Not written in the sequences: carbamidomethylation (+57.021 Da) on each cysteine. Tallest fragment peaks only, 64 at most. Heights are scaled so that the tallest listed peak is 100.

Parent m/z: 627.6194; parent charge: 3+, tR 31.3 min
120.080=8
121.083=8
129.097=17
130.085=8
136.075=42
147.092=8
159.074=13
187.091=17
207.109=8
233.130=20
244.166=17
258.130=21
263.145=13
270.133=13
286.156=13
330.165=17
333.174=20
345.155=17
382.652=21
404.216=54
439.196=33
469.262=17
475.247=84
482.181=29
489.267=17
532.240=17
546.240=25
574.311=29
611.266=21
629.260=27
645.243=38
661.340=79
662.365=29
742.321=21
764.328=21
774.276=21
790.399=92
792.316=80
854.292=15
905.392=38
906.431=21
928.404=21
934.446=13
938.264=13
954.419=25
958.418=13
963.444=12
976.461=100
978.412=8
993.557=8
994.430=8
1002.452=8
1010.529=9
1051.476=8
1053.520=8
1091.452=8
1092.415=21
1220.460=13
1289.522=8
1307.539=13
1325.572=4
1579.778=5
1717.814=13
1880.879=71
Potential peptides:
- YPCHSFIGEESVAAGEK: 99%
Mods: only the fixed ones
Chemical formula: C82H121N21O28S
Bonds covered: 10 of 16
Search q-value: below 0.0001
Interpreted peaks: y10 976.461; y8 790.399; y5 475.247; b6 792.316; y7 661.340; y4 404.216; imm Y 136.075; b5 645.243; b7 905.392; int. PCHS 482.181; y6 574.311; b9++ 546.240; int. PCHSFI 742.321; b6-H2O 774.276; y3 333.174; a2 233.130; y10-H2O 958.418; b10 1220.460; b11 1307.539; y16 1717.814; imm F 120.080; b9 1091.452; b11-H2O 1289.522; y1-NH3 130.085

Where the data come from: Cleaved with trypsin.